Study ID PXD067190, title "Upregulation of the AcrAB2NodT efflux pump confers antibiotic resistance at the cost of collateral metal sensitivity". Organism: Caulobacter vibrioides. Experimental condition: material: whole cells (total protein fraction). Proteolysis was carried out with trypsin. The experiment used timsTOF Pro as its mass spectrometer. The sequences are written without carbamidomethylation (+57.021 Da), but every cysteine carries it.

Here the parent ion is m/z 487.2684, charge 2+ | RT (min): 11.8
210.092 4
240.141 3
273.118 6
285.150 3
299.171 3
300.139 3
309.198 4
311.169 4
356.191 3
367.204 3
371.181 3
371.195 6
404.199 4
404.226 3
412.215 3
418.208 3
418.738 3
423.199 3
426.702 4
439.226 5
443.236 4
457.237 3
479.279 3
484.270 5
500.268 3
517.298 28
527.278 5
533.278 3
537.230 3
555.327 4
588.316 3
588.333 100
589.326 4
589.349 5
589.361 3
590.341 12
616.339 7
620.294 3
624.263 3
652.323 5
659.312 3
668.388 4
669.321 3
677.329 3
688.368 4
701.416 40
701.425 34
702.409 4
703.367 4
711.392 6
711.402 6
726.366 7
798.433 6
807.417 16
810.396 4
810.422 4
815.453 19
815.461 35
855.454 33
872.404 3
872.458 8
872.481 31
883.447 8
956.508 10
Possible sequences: {"TGNLALDAAK": 0.99}
Modifications: none
Matched intensity: 53%
Protein's organism: Caulobacter vibrioides
Assigned peaks:
- b3, 273.118
- NLA internal, 299.171
- GNLA internal, 356.191
- b5-H2O, 439.226
- b5, 457.237
- y5-NH3, 500.268
- y5, 517.298
- y6, 588.333
- y7, 701.416
- y8-NH3, 798.433
- b9-NH3, 810.396
- y8, 815.461
- y9-NH3, 855.454
- y9, 872.481